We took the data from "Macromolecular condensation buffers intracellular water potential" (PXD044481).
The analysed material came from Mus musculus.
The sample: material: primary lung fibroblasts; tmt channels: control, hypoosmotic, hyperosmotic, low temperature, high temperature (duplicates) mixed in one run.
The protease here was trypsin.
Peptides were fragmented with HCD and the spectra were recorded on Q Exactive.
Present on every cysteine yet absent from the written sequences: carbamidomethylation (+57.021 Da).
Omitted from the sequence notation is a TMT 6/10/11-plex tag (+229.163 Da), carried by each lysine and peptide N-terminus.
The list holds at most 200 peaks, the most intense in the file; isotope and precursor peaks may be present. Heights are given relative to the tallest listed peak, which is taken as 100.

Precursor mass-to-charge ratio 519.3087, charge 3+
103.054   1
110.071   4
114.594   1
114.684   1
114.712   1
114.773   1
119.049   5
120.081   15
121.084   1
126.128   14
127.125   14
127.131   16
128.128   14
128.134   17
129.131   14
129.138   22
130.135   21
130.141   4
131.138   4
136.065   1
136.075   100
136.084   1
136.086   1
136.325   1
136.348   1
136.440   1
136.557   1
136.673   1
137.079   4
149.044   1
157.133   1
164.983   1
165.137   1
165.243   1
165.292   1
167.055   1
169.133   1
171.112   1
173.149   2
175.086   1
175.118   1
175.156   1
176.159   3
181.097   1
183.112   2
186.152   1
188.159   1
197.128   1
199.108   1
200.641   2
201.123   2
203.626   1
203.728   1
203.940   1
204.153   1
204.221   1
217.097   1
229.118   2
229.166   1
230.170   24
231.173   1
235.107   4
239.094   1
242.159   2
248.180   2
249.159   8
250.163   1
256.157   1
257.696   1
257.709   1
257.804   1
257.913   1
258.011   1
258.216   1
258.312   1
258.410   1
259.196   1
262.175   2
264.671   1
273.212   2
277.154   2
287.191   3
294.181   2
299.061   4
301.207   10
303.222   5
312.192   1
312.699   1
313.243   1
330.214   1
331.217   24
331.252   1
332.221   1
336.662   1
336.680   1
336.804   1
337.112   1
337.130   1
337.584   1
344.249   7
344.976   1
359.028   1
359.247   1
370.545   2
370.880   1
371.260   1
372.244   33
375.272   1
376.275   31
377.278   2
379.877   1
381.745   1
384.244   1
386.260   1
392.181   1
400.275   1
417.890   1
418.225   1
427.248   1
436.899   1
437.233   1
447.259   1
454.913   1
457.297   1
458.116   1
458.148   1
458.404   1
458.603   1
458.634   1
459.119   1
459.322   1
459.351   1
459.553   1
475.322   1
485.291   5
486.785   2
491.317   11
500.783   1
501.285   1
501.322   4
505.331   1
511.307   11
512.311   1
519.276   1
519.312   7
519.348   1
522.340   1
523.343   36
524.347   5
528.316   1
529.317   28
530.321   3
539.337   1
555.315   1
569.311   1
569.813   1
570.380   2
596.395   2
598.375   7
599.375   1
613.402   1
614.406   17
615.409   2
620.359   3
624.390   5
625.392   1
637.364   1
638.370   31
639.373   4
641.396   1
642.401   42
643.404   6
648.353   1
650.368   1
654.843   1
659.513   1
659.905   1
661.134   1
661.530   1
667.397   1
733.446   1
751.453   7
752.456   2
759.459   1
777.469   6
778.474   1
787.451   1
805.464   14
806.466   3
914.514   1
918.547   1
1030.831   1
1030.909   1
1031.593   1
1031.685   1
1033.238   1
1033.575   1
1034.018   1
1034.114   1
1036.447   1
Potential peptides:
* TPTLYLDFK - 0.99
Mods: only the fixed ones
Theoretical neutral mass: 1554.9063 Da
Matched intensity: 76%
Backbone bonds with an ion: 7 of 8
Peaks accounted for: [(136.075, "immonium Y"), (642.401, "b4"), (523.343, "y2"), (376.275, "y1"), (638.370, "y3"), (529.317, "b3"), (331.217, "b1"), (230.170, "cleaved tag"), (129.138, "reporter ion"), (130.135, "reporter ion"), (128.134, "reporter ion"), (614.406, "a4"), (127.131, "reporter ion"), (120.081, "immonium F"), (126.128, "reporter ion"), (129.131, "reporter ion"), (127.125, "reporter ion"), (128.128, "reporter ion"), (805.464, "b5"), (511.307, "b3-18"), (249.159, "int LY-28"), (751.453, "y4"), (519.312, "precursor^3"), (643.404, "b4+i"), (777.469, "a5"), (303.222, "a1"), (524.347, "y2+i"), (624.390, "b4-18"), (130.141, "reporter ion"), (501.322, "a3"), (639.373, "y3+i"), (131.138, "reporter ion"), (806.466, "b5+i"), (530.321, "b3+i"), (620.359, "y3-18"), (201.123, "int LD-28"), (615.409, "a4+i"), (229.118, "int LD"), (377.278, "y1+i"), (277.154, "int LY"), (752.456, "y4+i"), (262.175, "y2^2"), (294.181, "int PTL-18"), (199.108, "int PT"), (392.181, "int YLD"), (181.097, "int PT-18"), (332.221, "b1+i"), (778.474, "a5+i"), (914.514, "y5"), (733.446, "y4-18"), (231.173, "cleaved tag+i"), (512.311, "b3-18+i"), (312.192, "int PTL"), (625.392, "b4-18+i"), (250.163, "int LY-28+i"), (121.084, "immonium F+i"), (787.451, "b5-18"), (359.247, "y1-17"), (171.112, "int PT-28"), (505.331, "y2-18"), (918.547, "b6"), (400.275, "a2")]